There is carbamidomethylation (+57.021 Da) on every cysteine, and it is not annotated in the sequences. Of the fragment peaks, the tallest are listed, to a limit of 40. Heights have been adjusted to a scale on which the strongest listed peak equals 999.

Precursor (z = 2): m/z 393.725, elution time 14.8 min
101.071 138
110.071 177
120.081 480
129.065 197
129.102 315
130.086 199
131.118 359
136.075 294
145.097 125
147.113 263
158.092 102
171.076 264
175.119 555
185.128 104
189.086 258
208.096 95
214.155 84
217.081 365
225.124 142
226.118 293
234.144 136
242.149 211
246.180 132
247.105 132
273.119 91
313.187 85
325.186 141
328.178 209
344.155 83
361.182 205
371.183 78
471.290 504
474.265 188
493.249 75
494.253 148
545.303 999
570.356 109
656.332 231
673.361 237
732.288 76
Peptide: IQALADR
Posterior probability: 99%
Chemical formula: C33H59N11O11; Monoisotopic mass: 785.4396 Da; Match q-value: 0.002; Taxon: Salmo salar; Order not shown by the fragments: A5-D6
Matched peaks: 545.30 is y5, 175.12 is y1, 673.36 is y6, 656.33 is y6-17, 242.15 is b2, 328.18 is y6-18(2+), 361.18 is y3, 474.27 is y4, 225.12 is b2-17, 101.07 is Imm-Q, 158.09 is y1-17, 273.12 is y2-17, 313.19 is b3, 214.16 is a2, 344.16 is y3-17

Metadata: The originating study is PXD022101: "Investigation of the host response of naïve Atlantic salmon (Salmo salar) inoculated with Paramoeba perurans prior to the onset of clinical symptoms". The specimen is from Salmo salar. Sample details: material: blood serum. Protease for the digest: trypsin. Precursors were fragmented using HCD; instrument: Q Exactive.